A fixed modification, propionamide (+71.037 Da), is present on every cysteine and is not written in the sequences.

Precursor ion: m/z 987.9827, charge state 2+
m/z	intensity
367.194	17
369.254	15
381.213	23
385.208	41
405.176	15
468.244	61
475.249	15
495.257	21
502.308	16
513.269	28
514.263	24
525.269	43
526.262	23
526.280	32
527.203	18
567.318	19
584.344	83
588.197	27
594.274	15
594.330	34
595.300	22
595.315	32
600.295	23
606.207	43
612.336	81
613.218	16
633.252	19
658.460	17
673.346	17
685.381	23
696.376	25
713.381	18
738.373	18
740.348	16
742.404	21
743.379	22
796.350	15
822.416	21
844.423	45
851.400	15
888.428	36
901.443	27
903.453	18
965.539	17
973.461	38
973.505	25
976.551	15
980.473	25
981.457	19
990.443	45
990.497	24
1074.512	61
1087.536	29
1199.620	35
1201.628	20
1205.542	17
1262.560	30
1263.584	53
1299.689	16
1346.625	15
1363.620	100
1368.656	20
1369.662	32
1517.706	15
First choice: VGLDQVTGMTETAFGSAYK
P(correct): 0.99
Alternative assignments: -
Formula: C86H135N21O30S | Mass error: +5.3 ppm | Cleavages seen: 12 of 18 | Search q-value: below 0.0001 | Protein: Myosin-10 (MYH10, P35580) | Protein positions: 626-644 | Taxon: Homo sapiens | Neutral mass: 1973.951 Da
Peak labels:
b4-H2O	367.194
y3	381.213
b4	385.208
y4	468.244
b5-H2O	495.257
b5	513.269
y5	525.269
a6	584.344
y11-H2O^2	594.274
b6-H2O	594.330
b6-NH3	595.315
b6	612.336
b7	713.381
y7	743.379
y8	844.423
b9	901.443
y9	973.461
y10	1074.512
y11	1205.542
y12	1262.560
y13	1363.620

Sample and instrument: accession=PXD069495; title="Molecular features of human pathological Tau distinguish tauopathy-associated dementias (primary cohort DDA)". The analysed material came from Homo sapiens. The sample: material: cerebral cortex; clinical group: chronic traumatic encephalopathy; extract: sarkosyl-insoluble fraction. The digestion used trypsin. Instrument of acquisition: timsTOF Pro.